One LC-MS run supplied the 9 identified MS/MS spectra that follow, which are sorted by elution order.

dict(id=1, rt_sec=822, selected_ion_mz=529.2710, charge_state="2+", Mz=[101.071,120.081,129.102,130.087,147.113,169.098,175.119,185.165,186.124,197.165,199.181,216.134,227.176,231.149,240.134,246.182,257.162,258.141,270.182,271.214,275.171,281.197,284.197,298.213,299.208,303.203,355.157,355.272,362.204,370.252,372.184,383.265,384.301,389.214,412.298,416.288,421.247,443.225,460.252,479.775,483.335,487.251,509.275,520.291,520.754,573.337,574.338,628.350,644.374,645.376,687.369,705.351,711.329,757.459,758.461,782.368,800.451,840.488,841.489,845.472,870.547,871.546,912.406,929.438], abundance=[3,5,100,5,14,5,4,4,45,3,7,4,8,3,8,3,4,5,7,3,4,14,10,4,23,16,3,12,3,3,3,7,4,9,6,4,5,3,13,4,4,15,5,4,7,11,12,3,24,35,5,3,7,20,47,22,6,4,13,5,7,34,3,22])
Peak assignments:
Imm-Q: 101.071
Imm-F: 120.081
y1-H2O+: 129.102
y1-NH3+: 130.087
y1+: 147.113
y2-H2O+: 257.162
y2-NH3+: 258.141
y2+: 275.171
y3+: 362.204
y4+: 509.275
precursor-NH3++: 520.754
y6+: 711.329
y7+: 782.368
y8-NH3+: 912.406
y8+: 929.438
Top candidate: KFASDFSQK
Conf.: 90%
Other contenders: none close
Mods: none; Monoisotopic mass: 1056.5240 Da; Backbone bonds with an ion: 7 of 8; Neutral mass: 1056.527 Da; Order not shown by the fragments: S4-D5
Likely interfering peptide: GKIIAIANQK, charge 2, m/z 528.33; its peaks: b2+ 186.124, b3+ 299.208, y3+ 389.214, y4+ 460.252, y5+ 573.337, y6+ 644.374, y7+ 757.459

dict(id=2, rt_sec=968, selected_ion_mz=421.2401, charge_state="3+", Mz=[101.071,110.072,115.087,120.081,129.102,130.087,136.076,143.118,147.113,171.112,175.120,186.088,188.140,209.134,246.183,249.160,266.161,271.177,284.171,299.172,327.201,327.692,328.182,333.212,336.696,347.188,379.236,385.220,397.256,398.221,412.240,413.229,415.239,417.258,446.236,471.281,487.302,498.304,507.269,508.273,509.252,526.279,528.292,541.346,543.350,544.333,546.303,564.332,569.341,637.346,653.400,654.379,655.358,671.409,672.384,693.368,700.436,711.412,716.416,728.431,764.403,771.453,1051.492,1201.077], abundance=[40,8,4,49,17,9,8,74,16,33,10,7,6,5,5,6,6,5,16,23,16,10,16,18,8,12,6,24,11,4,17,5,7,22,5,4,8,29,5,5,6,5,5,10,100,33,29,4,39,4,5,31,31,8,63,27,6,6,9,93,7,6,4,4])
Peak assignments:
b2-NH3++: 120.081
y1+: 175.120
y3++: 209.134
y5++: 347.188
b3+: 385.220
precursor-H2O+++: 415.239
y3+: 417.258
b4+: 498.304
y4-H2O+: 528.292
a5+: 541.346
y4+: 546.303
b5+: 569.341
y5+: 693.368
b6+: 716.416
y6+: 764.403
Top candidate: RVELAFENKR
Conf.: 99%
Other contenders: none close
Mods: none; Monoisotopic mass: 1260.6939 Da; Backbone bonds with an ion: 6 of 9; Neutral mass: 1260.698 Da; Order not shown by the fragments: R1-E3, N8-K9
Likely interfering peptide: IGQPISVK, charge 2, m/z 421.26; its peaks: y1+ 147.113, b2+ 171.112, y2+ 246.183, b3+ 299.172, y3+ 333.212, y5+ 543.350, y6+ 671.409, y7+ 728.431

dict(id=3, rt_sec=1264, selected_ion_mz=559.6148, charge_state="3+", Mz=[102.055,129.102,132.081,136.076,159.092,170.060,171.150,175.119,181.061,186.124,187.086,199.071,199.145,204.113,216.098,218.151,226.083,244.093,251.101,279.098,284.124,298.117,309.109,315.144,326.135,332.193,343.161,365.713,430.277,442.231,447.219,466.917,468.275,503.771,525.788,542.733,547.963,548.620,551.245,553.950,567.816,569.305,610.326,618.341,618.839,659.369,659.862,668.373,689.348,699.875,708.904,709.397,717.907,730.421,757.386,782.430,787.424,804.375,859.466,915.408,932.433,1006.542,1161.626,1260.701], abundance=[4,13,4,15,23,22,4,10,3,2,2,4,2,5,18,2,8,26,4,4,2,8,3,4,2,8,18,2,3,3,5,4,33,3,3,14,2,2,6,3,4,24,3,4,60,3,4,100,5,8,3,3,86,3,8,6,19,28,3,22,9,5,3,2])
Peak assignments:
Imm-E: 102.055
Imm-Y: 136.076
y1+: 175.119
a2+: 251.101
b2+: 279.098
y7++: 365.713
y4+: 430.277
y12+++: 466.917
y9++: 503.771
y10++: 567.816
y11++: 618.341
y12++: 699.875
y7+: 730.421
y13++: 757.386
y8+: 859.466
Top candidate: YDYTKFEGDKGVVR
Conf.: 90%
Other contenders: none close
Mods: none; Monoisotopic mass: 1675.8206 Da; Backbone bonds with an ion: 9 of 13; Neutral mass: 1675.823 Da; Order not shown by the fragments: G8-K10, G11-V13
Likely interfering peptide: WQDELDGGKA, charge 2, m/z 559.76; its peaks: y2+ 218.151, b2+ 315.144, y4+ 332.193, y5+ 447.219, y7+ 689.348, y8+ 804.375, y9+ 932.433

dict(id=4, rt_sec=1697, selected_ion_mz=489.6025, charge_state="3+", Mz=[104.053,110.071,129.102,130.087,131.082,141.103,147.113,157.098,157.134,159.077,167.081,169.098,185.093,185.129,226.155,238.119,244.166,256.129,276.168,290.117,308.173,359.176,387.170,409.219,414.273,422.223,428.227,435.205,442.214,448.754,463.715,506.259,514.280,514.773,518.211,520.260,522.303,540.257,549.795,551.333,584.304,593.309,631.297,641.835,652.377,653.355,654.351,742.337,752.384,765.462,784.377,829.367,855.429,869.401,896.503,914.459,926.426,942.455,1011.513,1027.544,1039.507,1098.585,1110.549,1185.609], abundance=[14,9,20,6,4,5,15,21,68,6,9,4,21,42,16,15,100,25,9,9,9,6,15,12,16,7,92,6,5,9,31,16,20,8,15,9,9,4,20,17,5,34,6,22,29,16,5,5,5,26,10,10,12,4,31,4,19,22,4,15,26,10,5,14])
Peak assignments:
Imm-M: 104.053
Imm-H: 110.071
y1-H2O+: 129.102
y1-NH3+: 130.087
int(SA-CO): 131.082
int(AP-CO): 141.103
y1+: 147.113
int(PS-CO): 157.098
a2+: 157.134
int(SA): 159.077
int(PS-H2O): 167.081
int(AP): 169.098
int(PS): 185.093
b2+: 185.129
y2-H2O+: 226.155
int(APS-H2O): 238.119
y2+: 244.166
int(APS): 256.129
y5++: 276.168
int(SAM): 290.117
int(HGI): 308.173
int(PSAM): 387.170
int(LTHG): 409.219
y4+: 414.273
y12+++: 428.227
y8++: 448.754
y9++: 514.280
int(PSAMM): 518.211
y10++: 549.795
y5+: 551.333
y11-H2O++: 584.304
y11++: 593.309
int(PSAMML): 631.297
y12++: 641.835
y6+: 652.377
y7+: 765.462
y8+: 896.503
y9+: 1027.544
y10+: 1098.585
b11+: 1110.549
y11+: 1185.609
Top candidate: IAPSAMMLTHGIPK
Conf.: 99%
Other contenders: none close
Mods: none; Monoisotopic mass: 1465.7785 Da; Backbone bonds with an ion: 12 of 13; Neutral mass: 1465.786 Da; Order not shown by the fragments: I1-A2

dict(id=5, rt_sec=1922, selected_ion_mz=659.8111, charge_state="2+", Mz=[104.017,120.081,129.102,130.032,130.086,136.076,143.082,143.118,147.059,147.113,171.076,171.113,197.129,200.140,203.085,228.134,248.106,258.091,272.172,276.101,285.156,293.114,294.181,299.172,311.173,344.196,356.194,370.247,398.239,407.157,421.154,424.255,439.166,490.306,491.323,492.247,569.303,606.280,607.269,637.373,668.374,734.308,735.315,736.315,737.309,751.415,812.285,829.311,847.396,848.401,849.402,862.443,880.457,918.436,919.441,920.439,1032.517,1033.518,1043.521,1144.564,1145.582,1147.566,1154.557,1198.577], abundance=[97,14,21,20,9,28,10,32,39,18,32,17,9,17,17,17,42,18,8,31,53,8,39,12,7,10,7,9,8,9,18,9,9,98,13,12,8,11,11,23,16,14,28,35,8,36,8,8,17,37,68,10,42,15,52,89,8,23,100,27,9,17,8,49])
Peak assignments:
Imm-F: 120.081
y1-H2O+: 129.102
y1-NH3+: 130.086
Imm-Y: 136.076
a1+: 147.059
y1+: 147.113
a2+: 248.106
b2-H2O+: 258.091
b2+: 276.101
y2+: 294.181
int(FPV): 344.196
int(YEN): 407.157
b3-H2O+: 421.154
b3+: 439.166
y4+: 490.306
y5+: 637.373
y6+: 751.415
b6-NH3+: 812.285
b6+: 829.311
y7-H2O+: 862.443
y7+: 880.457
y8+: 1043.521
y9+: 1144.564
Top candidate: C[+71.0371]TYENFPVFK
Conf.: 90%
Other contenders: none close
Neutral mass: 1317.608 Da
Likely interfering peptide: GINLAIEDMSPR, charge 2, m/z 658.34; its peaks: b2+ 171.113, y2+ 272.172, b3+ 285.156, b4+ 398.239, y7+ 847.396, y8+ 918.436

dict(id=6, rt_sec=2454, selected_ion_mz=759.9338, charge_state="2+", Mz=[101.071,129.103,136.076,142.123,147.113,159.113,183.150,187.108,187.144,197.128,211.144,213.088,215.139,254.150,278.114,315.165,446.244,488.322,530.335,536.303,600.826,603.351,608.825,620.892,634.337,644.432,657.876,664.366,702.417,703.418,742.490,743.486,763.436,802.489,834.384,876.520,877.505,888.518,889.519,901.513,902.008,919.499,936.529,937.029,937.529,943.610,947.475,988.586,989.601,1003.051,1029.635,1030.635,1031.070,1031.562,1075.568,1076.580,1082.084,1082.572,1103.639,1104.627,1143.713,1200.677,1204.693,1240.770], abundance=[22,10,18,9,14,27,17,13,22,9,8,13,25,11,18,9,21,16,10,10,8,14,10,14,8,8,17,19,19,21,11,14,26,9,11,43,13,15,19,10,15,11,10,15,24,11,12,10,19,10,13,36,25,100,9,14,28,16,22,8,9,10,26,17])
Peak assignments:
Imm-Q: 101.071
y1-H2O+: 129.103
y1+: 147.113
a2+: 159.113
b2+: 187.108
b3+: 315.165
y4+: 536.303
y11-H2O++: 657.876
y5+: 664.366
y6+: 763.436
y7+: 876.520
y8+: 989.601
y9+: 1103.639
y10+: 1204.693
Top candidate: SVQTNILVQEFIK
Conf.: 99%
Other contenders: none close
Mods: none; Monoisotopic mass: 1517.8453 Da; Backbone bonds with an ion: 9 of 12; Neutral mass: 1517.853 Da; Order not shown by the fragments: S1-V2, E10-I12

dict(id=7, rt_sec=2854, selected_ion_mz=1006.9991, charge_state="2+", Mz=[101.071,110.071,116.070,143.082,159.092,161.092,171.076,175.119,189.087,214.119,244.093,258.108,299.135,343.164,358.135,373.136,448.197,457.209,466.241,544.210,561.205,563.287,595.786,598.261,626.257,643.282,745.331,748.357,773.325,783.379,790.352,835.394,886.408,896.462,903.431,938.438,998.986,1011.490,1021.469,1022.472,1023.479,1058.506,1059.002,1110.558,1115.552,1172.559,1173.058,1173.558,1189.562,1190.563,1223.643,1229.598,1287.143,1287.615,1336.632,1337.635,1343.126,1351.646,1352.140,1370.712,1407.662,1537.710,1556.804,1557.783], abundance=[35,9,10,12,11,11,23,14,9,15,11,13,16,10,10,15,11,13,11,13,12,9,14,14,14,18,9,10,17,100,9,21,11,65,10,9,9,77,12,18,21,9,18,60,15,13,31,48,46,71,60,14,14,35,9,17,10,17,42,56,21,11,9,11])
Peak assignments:
Imm-W: 159.092
y1+: 175.119
b2+: 214.119
int(NE): 244.093
b3+: 343.164
int(NEN): 358.135
int(NWF): 448.197
b4+: 457.209
y4+: 466.241
b5-NH3+: 626.257
b5+: 643.282
b6-NH3+: 773.325
y7+: 783.379
b6+: 790.352
b7-NH3+: 886.408
y8+: 896.462
b7+: 903.431
y9+: 1011.490
y10+: 1110.558
y11+: 1223.643
y12+: 1370.712
Top candidate: VNENWFLVDLPGYGYAR
Conf.: 99%
Other contenders: none close
Mods: none; Monoisotopic mass: 2011.9792 Da; Backbone bonds with an ion: 11 of 16; Neutral mass: 2011.984 Da; Order not shown by the fragments: V1-N2, P11-Y13, G14-A16
Likely interfering peptide: STQEDIDLALDAAHEAFPAWSNASATER, charge 3, m/z 1006.14; its peaks: b2+ 189.087, y7+ 748.357, y8+ 835.394, y9+ 1021.469, y11+ 1189.562, y12+ 1336.632, y13+ 1407.662

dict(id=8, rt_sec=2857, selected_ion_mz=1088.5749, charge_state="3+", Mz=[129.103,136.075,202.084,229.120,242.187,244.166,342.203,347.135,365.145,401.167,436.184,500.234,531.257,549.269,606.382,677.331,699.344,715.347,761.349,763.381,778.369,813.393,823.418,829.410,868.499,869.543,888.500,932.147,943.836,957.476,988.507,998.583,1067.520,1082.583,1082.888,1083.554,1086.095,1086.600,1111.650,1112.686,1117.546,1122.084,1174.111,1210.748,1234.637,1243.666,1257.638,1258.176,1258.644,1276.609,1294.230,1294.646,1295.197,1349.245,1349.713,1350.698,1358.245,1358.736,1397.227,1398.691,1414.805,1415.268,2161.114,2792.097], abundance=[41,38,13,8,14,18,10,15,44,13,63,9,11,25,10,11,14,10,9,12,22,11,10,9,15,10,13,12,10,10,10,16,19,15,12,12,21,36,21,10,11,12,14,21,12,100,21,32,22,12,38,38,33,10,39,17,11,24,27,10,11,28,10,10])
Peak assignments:
y1-H2O+: 129.103
Imm-Y: 136.075
b2+: 202.084
int(ID): 229.120
int(KI): 242.187
y2+: 244.166
int(VIE): 342.203
b3-H2O+: 347.135
b3+: 365.145
b4+: 436.184
b5-H2O+: 531.257
b5+: 549.269
b6+: 677.331
b7-NH3+: 761.349
b7+: 778.369
y8+: 869.543
y9+: 998.583
precursor-H2O+++: 1082.583
precursor-NH3+++: 1082.888
y21++: 1086.095
y21++ isotope: 1086.600
y11+: 1210.748
y24++: 1243.666
y26-NH3++: 1349.713
y26++: 1358.245
y26++ isotope: 1358.736
Top candidate: NSYALQTPMSPHAAAEIDGVVIEVDKIVAPK
Conf.: 90%
Other contenders: none close
Mods: none; Monoisotopic mass: 3262.6908 Da; Backbone bonds with an ion: 11 of 30; Neutral mass: 3262.703 Da; Order not shown by the fragments: N1-S2, P8-S10, P11-V20, V21-I22, V24-A29, P30-K31

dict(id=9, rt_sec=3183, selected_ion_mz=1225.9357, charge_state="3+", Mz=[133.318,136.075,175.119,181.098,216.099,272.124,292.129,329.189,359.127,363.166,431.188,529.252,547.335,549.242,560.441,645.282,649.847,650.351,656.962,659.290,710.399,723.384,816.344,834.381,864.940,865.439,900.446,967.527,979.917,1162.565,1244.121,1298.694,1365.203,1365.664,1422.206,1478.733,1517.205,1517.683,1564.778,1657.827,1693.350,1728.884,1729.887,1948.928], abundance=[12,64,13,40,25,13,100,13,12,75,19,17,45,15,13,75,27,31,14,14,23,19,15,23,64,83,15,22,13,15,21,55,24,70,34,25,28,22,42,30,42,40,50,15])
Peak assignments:
Imm-Y: 136.075
y1+: 175.119
int(ASG): 216.099
b2+: 292.129
b3+: 363.166
y4+: 547.335
b4+: 549.242
y11++: 649.847
y11++ isotope: 650.351
y5+: 710.399
y12++: 723.384
b7+: 834.381
y15++: 864.940
y15++ isotope: 865.439
y8+: 967.527
y11+: 1298.694
y15+: 1728.884
y15+ isotope: 1729.887
Top candidate: YQAWGDILGWC[+71.0371]LQENVPGEFPYASGLYPFKR
Conf.: 90%
Other contenders: none close
Neutral mass: 3674.785 Da

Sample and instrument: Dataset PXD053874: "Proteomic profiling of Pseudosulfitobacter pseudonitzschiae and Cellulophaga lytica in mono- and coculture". Organisms in this study: Cellulophaga lytica and Pseudosulfitobacter pseudonitzschiae. The sample: material: cells from agar colonies; medium: RMAR agar (1.2% agar). Enzymatic digestion was performed using trypsin. The fragmentation method was HCD, and the measurements were made on Orbitrap Exploris 480.